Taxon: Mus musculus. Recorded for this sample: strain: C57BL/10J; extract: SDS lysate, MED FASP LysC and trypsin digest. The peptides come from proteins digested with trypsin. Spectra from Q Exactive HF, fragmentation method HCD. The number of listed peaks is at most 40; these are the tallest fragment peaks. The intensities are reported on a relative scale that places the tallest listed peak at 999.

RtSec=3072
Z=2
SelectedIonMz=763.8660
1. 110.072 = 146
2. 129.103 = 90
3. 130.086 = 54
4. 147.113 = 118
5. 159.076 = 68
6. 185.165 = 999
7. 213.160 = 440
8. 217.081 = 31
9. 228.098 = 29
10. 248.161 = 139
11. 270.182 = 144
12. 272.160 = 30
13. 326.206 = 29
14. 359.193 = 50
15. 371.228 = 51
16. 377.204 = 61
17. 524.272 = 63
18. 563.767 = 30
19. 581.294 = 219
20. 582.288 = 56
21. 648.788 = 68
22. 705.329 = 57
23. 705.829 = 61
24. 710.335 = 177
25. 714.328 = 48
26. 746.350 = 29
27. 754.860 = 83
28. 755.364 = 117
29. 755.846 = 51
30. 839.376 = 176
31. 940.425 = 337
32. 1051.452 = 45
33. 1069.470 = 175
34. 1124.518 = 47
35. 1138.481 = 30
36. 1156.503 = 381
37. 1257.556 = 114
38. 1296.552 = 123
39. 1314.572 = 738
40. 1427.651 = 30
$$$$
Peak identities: 185.165 = a2 | 1314.572 = y12 | 213.160 = b2 | 1156.503 = y10 | 940.425 = y8 | 581.294 = y5 | 710.335 = y6 | 839.376 = y7 | 1069.470 = y9 | 270.182 = b3 | 248.161 = y2 | 1296.552 = y12-H2O | 147.113 = y1 | 755.364 = p-H2O++ iso1 | 1257.556 = y11 | 129.103 = y1-H2O | 754.860 = p-H2O++ | 648.788 = y12-H2O++ | 159.076 = int(GT) | 524.272 = y4 | 705.829 = y13-H2O++ iso1 | 377.204 = y3 | 705.329 = y13-H2O++ | 130.086 = y1-NH3 | 371.228 = b4 | 359.193 = y3-H2O | 714.328 = y13++ | 1051.452 = y9-H2O | 217.081 = int(SE) | 1427.651 = y13 | 272.160 = int(LGT) | 1138.481 = y10-H2O
Candidate: VLGTSETEEGFETK
Certainty: 0.99
Other candidates: none
Modifications: none | Precursor mass error: +1.7 ppm | Matched intensity: 93% | Bonds covered: 13 of 13 | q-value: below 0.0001 | From protein: Rab11 family-interacting protein 5 (Rab11fip5, Q6ZQ33) | Observed mass: 1525.717 Da